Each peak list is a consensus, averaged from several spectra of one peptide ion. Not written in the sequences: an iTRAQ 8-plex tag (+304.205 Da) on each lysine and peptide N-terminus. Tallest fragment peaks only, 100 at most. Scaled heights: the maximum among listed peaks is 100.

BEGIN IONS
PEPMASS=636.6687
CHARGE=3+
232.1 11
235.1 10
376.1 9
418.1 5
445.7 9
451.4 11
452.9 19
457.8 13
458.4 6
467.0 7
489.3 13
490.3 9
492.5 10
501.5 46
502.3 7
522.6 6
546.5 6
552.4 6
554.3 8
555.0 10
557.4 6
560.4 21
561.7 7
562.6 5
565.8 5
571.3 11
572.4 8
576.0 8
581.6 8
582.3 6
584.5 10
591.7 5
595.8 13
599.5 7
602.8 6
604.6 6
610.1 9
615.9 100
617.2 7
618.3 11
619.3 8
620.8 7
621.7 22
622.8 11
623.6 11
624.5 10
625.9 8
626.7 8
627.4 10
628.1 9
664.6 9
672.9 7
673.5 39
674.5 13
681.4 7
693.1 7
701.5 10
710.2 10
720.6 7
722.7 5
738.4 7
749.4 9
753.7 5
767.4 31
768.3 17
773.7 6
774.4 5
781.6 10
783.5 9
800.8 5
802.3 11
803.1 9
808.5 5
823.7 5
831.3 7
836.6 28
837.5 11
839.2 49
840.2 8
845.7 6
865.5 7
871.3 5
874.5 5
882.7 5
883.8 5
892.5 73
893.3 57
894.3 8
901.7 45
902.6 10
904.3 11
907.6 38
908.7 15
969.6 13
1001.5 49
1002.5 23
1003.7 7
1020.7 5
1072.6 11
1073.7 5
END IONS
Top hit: AIAIYAPHEGGYEGR
Confidence: very high, 99%
Also possible: none
Modifications: only the fixed ones
Monoisotopic mass: 1906.9844 Da
Share of listed intensity explained: 36%
Backbone bonds with an ion: 10 of 14
Organism: Arabidopsis thaliana
Matched peaks: 232.1 = y2 | 452.9 = y8++ | 489.3 = b2 | 501.5 = y9++ | 560.4 = b3 | 571.3 = b8++ | 618.3 = y11++ | 664.6 = b10++ | 673.5 = b4 | 674.5 = b4 iso1 | 693.1 = b11++ | 749.4 = y7-H2O | 767.4 = y7 | 768.3 = y7 iso1 | 836.6 = b5 | 837.5 = b5 iso1 | 839.2 = b13++ | 907.6 = b6 | 908.7 = b6 iso1 | 1001.5 = y9 | 1002.5 = y9 iso1 | 1072.6 = y10 | 1073.7 = y10 iso1

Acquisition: Sample origin: Arabidopsis thaliana. The peptide ions were fragmented by CID. Fragments were measured at unit resolution, so match them within 0.5 m/z.